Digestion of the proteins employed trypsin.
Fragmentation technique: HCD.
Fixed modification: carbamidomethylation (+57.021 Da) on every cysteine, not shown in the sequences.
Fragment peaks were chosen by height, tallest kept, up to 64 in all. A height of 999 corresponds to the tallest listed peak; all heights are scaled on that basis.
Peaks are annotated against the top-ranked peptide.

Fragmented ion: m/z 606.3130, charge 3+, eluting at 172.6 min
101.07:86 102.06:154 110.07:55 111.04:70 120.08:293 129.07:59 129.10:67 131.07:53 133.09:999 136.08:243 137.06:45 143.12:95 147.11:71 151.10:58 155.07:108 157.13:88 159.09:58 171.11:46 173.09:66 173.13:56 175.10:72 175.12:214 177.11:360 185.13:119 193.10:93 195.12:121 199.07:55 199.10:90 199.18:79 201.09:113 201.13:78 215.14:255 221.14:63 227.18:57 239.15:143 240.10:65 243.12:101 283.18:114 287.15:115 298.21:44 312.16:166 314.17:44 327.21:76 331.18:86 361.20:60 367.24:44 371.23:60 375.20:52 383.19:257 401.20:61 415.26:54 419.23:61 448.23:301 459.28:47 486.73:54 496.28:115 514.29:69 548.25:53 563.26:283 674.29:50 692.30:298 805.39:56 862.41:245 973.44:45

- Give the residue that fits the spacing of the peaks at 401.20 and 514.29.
  Subtraction gives 113.09, which matches the residue mass of leucine or isoleucine (L/I) (113.08).

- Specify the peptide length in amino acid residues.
  16 residues long.

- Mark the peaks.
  {"175.12": "y1 +R", "361.20": "y2 +W", "448.23": "y3 +S", "563.26": "y4 +N[+0.9840]", "692.30": "y5 +E", "805.39": "y6 +L", "862.41": "y7 +G", "401.20": "b4", "514.29": "b5 +L", "674.29": "y5-H2O", "973.44": "y8-NH3", "486.73": "y8-H2O^2+", "199.07": "b2-H2O", "312.16": "b3-H2O", "383.19": "b4-H2O", "496.28": "b5-H2O", "102.06": "a1", "298.21": "int LAL", "314.17": "int IAE", "101.07": "imm(Q)", "159.09": "imm(W)"}

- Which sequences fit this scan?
  ESLALIAEQGLEN[+0.9840]SWR
Confidence: 0.99

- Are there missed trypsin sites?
  No site was missed.

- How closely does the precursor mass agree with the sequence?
  Compared with the calculated m/z (606.3074), the error amounts to +9.3 ppm.

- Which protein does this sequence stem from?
  Alanine--glyoxylate aminotransferase (AGXT, P21549), residues 274 to 289.